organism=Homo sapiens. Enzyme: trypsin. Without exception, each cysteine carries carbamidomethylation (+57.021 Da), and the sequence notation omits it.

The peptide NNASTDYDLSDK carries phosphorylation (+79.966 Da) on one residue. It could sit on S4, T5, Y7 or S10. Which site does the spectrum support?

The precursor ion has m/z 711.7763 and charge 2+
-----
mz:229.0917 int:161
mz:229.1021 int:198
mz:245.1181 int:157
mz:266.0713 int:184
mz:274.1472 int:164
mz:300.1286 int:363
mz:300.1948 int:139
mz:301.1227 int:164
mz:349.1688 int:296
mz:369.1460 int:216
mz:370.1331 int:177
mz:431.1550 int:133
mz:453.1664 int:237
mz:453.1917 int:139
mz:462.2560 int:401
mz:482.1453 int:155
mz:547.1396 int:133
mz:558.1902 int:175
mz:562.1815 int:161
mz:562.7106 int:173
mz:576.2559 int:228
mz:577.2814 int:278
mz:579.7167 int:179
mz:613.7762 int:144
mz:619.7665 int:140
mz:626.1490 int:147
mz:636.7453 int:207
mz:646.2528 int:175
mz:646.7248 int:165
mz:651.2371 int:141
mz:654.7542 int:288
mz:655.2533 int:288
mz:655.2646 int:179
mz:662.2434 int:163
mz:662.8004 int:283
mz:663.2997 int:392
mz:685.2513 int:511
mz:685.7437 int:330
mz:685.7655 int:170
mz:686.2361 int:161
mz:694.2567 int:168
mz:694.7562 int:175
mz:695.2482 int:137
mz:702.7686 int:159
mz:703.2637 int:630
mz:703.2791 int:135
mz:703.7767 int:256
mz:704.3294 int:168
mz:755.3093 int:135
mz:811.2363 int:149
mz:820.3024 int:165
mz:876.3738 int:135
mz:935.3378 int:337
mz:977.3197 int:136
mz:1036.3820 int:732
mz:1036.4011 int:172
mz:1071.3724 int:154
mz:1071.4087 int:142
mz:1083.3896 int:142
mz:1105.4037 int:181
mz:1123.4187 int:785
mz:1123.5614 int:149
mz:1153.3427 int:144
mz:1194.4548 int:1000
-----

The ions y6 at 820.3024 and y7 at 935.3378 fit Y7 and not T5. Take y6 at 820.3024, y7 at 935.3378 and y8 at 1036.3820: this evidence fits Y7 and not S4. ion(s): y3 at 349.1688, y4 at 462.2560 and y5 at 577.2814 | fits: Y7 | does not fit: S10. Answer: Y7 (NNASTDY(ph)DLSDK).

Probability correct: 99%
Peak identities:
349.1688 y3
462.2560 y4
577.2814 y5
820.3024 y6
935.3378 y7
1036.3820 y8
1123.4187 y9
1194.4548 y10
654.7542 y11 2+
229.0917 b2
300.1286 b3
1105.4037 y9-H2O
369.1460 b4-H2O
370.1331 b4-NH3
702.7686 precursor-H2O 2+
703.2637 precursor-NH3 2+
547.1396 int(STDY(ph))
655.2533 y11 2+ M+1